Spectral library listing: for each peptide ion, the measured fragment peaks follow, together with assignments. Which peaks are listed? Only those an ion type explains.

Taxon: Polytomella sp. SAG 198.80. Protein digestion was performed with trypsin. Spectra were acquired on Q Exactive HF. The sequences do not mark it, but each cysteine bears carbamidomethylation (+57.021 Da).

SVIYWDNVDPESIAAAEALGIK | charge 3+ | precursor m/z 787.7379
129.102: 5 y1-H2O
136.075: 6 imm(Y)
147.113: 4 y1
159.112: 4 y3++
187.107: 6 b2
201.123: 6 internal-SI
300.190: 8 b3
317.218: 7 y3
350.148: 4 internal-YW
371.189: 4 internal-EALG
430.302: 7 y4
444.175: 5 internal-DNVD
463.253: 6 b4
501.338: 10 y5
701.415: 26 y7
772.458: 64 y8
843.493: 100 y9
1269.686: 48 y13
Chance of being right: 0.99

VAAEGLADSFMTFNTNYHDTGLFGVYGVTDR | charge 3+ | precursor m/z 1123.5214
242.149: 5 b3
391.191: 5 y3
547.282: 7 y5
710.344: 26 y6
768.874: 6 y14++
809.401: 6 y7
850.387: 7 y15++
866.425: 30 y8
1013.504: 46 y9
1088.497: 28 y19++
1126.578: 11 y10
1139.026: 25 y20++
1183.602: 27 y11
1278.094: 14 y22++
1284.655: 54 y12
1379.087: 14 y24++
1399.684: 100 y13
1414.623: 15 y25++
1536.726: 74 y14
1699.792: 63 y15
Chance of being right: 0.99